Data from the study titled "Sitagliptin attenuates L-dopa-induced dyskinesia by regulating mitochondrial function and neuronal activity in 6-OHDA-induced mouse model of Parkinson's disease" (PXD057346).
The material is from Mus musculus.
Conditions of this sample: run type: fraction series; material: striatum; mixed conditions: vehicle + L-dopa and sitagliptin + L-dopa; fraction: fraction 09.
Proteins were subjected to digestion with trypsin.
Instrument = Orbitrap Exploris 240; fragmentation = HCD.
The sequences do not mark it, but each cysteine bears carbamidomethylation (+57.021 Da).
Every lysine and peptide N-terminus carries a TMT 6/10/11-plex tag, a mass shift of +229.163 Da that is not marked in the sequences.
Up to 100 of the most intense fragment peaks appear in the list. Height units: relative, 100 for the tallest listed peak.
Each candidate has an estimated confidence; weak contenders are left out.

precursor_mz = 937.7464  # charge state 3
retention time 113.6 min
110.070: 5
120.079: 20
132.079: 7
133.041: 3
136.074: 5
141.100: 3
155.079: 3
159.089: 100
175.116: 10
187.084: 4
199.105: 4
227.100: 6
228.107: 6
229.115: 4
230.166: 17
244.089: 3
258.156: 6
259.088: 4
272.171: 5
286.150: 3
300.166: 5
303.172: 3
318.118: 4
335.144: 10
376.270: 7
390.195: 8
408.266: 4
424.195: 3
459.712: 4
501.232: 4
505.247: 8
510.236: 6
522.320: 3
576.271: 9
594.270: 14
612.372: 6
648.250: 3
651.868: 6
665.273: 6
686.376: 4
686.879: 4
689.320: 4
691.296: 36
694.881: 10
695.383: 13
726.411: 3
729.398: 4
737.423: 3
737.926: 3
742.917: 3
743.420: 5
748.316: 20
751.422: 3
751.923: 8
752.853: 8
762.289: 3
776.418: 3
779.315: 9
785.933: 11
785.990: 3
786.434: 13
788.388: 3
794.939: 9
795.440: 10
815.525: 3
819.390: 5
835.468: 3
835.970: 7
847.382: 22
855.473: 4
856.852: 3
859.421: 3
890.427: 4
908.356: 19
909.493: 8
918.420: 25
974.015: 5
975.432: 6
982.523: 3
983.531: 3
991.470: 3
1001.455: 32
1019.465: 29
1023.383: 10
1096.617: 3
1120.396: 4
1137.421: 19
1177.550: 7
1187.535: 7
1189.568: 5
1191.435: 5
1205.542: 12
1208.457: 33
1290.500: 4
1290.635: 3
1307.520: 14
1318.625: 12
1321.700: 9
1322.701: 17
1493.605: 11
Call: CWN[+0.9840]GVATWLWVANDENCGICR
Assignment confidence: confident, 99%
Next best: none found
Modified residues: deamidation on N3 | Cleavages seen: 19 of 20 | Protein match: Anaphase-promoting complex subunit 11 (Anapc11, Q9CPX9) | Residues: 7-27 | Organism: Mus musculus | Measured neutral mass: 2810.217 Da | Order taken from the database: G18-I19
Peak labels:
| m/z | ion |
|---|---|
| 133.04 | imm(C(cam)) |
| 159.09 | imm(W) |
| 175.12 | y1 |
| 230.17 | cleaved tag |
| 244.09 | int(EN) |
| 258.16 | int(WV-CO) |
| 272.17 | int(WL-CO) |
| 286.15 | int(WV) |
| 300.17 | int(WL) |
| 318.12 | y2-NH3 |
| 335.14 | y2 |
| 390.20 | b1 |
| 505.25 | y4 |
| 576.27 | b2 |
| 648.25 | y5-NH3 |
| 665.27 | y5 |
| 691.30 | b3 |
| 748.32 | b4 |
| 762.29 | y6-NH3 |
| 779.32 | y6 |
| 819.39 | a5 |
| 847.38 | b5 |
| 890.43 | a6 |
| 908.36 | y7 |
| 918.42 | b6 |
| 991.47 | a7 |
| 1001.46 | b7-H2O |
| 1019.47 | b7 |
| 1023.38 | y8 |
| 1120.40 | y9-NH3 |
| 1137.42 | y9 |
| 1177.55 | a8 |
| 1187.54 | b8-H2O |
| 1191.44 | y10-NH3 |
| 1205.54 | b8 |
| 1208.46 | y10 |
| 1290.50 | y11-NH3 |
| 1290.64 | a9 |
| 1307.52 | y11 |
| 1318.63 | b9 |
| 1493.61 | y12 |